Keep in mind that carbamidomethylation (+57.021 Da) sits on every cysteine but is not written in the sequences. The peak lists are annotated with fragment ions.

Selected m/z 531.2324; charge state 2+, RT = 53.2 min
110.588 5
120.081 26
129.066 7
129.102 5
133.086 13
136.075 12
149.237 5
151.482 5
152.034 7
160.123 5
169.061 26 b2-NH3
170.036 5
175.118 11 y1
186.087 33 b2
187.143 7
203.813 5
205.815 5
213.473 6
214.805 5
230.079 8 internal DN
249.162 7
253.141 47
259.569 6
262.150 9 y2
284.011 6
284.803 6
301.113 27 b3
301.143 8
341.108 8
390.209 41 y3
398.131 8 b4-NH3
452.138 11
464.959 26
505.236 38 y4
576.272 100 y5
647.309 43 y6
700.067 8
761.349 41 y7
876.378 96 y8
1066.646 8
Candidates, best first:
  GQDNAADQSR [high]
Monoisotopic mass: 1060.4534 Da
Error: -2.9 ppm
Matched intensity: 65%
Source protein: ER membrane protein complex subunit 3 (EMC3, Q9P0I2)
Protein positions: 188-197
Organism: Homo sapiens
Order not shown by the fragments: G1-Q2

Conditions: Species sampled: Homo sapiens. MS/MS fragmentation: HCD.